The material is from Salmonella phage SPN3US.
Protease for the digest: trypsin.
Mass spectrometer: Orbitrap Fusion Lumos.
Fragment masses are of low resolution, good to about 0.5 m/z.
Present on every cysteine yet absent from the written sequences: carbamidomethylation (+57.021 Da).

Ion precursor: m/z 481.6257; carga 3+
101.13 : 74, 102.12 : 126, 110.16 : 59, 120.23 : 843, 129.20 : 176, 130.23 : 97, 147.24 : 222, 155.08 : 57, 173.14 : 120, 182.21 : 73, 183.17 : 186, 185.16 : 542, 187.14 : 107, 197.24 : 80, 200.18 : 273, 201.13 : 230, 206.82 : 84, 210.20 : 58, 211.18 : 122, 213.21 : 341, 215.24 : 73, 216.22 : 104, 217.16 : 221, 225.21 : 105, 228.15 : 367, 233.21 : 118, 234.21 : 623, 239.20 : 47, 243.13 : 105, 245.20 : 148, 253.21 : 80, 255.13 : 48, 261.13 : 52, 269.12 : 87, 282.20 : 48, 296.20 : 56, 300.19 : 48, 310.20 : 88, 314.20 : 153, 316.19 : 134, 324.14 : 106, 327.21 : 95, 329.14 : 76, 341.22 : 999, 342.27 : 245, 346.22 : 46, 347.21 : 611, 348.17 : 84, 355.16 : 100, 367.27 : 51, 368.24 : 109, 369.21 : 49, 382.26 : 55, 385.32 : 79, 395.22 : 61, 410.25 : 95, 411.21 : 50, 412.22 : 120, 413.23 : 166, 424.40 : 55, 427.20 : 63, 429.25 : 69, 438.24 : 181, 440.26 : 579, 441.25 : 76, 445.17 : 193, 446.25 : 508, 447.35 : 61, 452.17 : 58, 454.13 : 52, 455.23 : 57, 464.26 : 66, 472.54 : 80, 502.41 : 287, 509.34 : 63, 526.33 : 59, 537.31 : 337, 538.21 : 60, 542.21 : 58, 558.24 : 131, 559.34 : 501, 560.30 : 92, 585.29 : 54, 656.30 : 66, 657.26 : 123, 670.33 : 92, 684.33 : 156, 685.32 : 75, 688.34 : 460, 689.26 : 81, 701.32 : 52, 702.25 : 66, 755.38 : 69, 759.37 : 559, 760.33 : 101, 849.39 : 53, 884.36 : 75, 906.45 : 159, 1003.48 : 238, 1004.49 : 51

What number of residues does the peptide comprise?
Residue count: 13.

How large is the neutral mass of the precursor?
Result 1441.855 Da; calc: (m/z − 1.00728) × 3.

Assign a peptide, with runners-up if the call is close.
IVQVPFAELVLSK
How sure: 99%
Alternative assignments: none found

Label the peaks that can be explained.
mz,ion
234.21,y2
347.21,y3
446.25,y4
559.34,y5
688.34,y6
759.37,y7
906.45,y8
1003.48,y9
502.41,y9^2
213.21,b2
341.22,b3
440.26,b4
537.31,b5
684.33,b6
755.38,b7
884.36,b8
329.14,y3-H2O
429.25,y4-NH3
324.14,b3-NH3
185.16,a2
412.22,a4
509.34,a5
120.23,imm. F
441.25,b4 13C
447.35,y4 13C
538.21,b5 13C
560.30,y5 13C
685.32,b6 13C
689.26,y6 13C
760.33,y7 13C
1004.49,y9 13C

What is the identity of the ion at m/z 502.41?
m/z 502.41 is y9^2: the last 9 residues (PFAELVLSK), charge 2+.

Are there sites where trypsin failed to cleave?
Missed sites: 0.

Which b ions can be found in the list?
b2, b3, b4, b5, b6, b7 and b8.

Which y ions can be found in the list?
y2, y3, y4, y5, y6, y7, y8 and y9.